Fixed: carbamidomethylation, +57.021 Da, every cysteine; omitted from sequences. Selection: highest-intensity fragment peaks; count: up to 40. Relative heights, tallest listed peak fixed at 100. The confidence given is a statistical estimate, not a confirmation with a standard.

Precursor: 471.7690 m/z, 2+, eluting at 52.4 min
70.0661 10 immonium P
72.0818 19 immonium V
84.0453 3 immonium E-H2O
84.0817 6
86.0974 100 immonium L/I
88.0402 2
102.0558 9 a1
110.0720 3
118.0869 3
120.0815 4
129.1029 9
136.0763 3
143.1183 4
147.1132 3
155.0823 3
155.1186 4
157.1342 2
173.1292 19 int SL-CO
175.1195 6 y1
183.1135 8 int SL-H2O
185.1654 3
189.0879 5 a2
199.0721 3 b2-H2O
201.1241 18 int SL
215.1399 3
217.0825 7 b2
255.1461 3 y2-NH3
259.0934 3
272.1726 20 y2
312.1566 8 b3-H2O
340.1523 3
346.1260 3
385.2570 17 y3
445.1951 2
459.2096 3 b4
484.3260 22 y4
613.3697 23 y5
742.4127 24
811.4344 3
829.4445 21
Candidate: ESLEVIPR (secure)
Modifications: none | Elemental formula: C41H71N11O14 | Theoretical neutral mass: 941.5182 Da | Error: +5.6 ppm | Share of listed intensity explained: 73% | Backbone bonds with an ion: 6 of 7 | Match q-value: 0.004 | Order not fixed by the main ion series: E1-S2

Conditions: Digestion of the proteins employed trypsin. Spectra were recorded on Q Exactive using HCD fragmentation.